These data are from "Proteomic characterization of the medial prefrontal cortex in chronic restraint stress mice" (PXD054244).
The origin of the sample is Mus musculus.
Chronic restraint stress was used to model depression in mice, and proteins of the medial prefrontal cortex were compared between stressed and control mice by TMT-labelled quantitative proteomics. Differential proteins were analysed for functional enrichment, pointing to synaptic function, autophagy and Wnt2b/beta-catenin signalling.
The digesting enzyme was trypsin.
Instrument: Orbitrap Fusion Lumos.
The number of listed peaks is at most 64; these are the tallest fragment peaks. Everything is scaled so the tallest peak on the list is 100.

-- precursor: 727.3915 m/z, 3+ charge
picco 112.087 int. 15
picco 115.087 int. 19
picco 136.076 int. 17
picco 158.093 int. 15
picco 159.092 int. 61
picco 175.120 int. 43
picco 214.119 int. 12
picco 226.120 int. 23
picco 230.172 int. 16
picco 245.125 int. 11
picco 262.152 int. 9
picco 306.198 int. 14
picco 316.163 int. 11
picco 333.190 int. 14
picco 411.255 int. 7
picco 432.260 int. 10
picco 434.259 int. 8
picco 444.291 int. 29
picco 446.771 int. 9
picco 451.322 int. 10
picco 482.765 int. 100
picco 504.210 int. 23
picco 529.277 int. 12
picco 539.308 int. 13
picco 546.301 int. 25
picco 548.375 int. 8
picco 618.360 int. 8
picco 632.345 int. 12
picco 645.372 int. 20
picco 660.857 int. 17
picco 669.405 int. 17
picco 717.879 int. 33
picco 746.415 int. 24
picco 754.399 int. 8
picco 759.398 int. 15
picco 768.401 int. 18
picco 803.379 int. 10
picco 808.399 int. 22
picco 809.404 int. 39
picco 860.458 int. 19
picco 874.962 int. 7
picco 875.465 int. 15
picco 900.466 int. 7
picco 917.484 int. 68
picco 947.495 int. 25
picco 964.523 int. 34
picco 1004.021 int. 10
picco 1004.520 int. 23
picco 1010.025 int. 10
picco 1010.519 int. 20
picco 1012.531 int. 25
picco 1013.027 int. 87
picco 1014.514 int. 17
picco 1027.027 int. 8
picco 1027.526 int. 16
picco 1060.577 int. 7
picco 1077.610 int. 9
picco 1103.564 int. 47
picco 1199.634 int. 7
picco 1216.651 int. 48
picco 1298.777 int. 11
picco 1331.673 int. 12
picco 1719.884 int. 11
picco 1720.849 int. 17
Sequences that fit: {"(tmtpro)-RPQYDIWGNTVNVASR": "99%"}
Calculated mass: 2179.1459 Da; Share of listed intensity explained: 65%; Cleavages seen: 12 of 15; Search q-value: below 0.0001; Taxon: Mus musculus; Residues the ladder does not order: R1-Y4
Identified fragments: immonium R-17 112.087; immonium Y 136.076; y1-17 158.093; immonium W 159.092; y1 175.120; VN internal 214.119; PQ internal 226.120; y2-17 245.125; y2 262.152; y3-17 316.163; y3 333.190; y4 432.260; b5^2 482.765; PQYD internal 504.210; y5-17 529.277; b6^2 539.308; y5 546.301; b7^2 632.345; y6 645.372; b8^2 660.857; b3-17 669.405; b9^2 717.879; y7 746.415; b10-18^2 759.398; b10^2 768.401; PQYDIW internal 803.379; y8 860.458; b12^2 874.962; y9-17 900.466; y9 917.484; b5-17 947.495; b5 964.523; b6-17 1060.577; b6 1077.610; y10 1103.564; y11-17 1199.634; y11 1216.651; y12 1331.673